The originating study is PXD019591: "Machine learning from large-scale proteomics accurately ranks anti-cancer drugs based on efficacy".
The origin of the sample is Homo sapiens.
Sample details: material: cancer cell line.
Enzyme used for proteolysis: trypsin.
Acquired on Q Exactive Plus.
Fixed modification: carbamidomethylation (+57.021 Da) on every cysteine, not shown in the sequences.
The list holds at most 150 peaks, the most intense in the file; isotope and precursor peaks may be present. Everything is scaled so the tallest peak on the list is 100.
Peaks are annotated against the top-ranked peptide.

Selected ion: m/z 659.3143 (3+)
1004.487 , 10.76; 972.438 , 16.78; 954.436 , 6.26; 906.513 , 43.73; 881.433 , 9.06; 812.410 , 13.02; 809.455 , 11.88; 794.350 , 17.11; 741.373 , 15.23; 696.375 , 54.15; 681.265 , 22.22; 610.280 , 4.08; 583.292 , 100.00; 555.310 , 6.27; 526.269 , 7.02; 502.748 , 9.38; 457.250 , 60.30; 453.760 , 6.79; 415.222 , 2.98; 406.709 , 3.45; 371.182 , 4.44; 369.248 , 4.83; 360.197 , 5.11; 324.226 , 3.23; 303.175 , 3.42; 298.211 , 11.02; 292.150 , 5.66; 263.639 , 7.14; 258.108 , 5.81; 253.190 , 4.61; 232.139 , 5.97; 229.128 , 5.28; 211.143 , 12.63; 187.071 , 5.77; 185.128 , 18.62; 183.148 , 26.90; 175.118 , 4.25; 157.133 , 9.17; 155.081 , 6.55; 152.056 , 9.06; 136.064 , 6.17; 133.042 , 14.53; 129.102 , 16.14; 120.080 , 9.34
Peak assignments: 133.042 -> C(cam) immonium, 155.081 -> int(PG), 157.133 -> a2, 175.118 -> y1, 183.148 -> int(PL-CO), 185.128 -> b2, 187.071 -> int(GE), 211.143 -> int(PL), 229.128 -> y5²⁺, 232.139 -> y2, 258.108 -> int(AGE), 263.639 -> y6-H3PO4²⁺, 292.150 -> y7-H3PO4²⁺, 298.211 -> b3, 303.175 -> y3, 324.226 -> int(PLL), 360.197 -> y4, 369.248 -> b4, 453.760 -> y10-H3PO4²⁺, 457.250 -> y5, 502.748 -> y10²⁺, 526.269 -> y6-H3PO4, 555.310 -> b6, 583.292 -> y7-H3PO4, 681.265 -> y7, 696.375 -> y8-H3PO4, 741.373 -> b8, 794.350 -> y8, 809.455 -> y9-H3PO4, 812.410 -> b9, 906.513 -> y10-H3PO4, 954.436 -> b10-H2O, 972.438 -> b10, 1004.487 -> y10
Candidates, best first:
  LALAGEGEACPLLGS[Phospho]PGAGR (0.99)
PTMs: phosphorylation on S15
Molecular formula: C80H135N24O30PS
Error: -1.2 ppm
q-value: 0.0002
Protein match: Interleukin-17 receptor A (IL17RA, Q96F46)
Protein positions: 694-713
Organism: Homo sapiens
Neutral mass: 1974.921 Da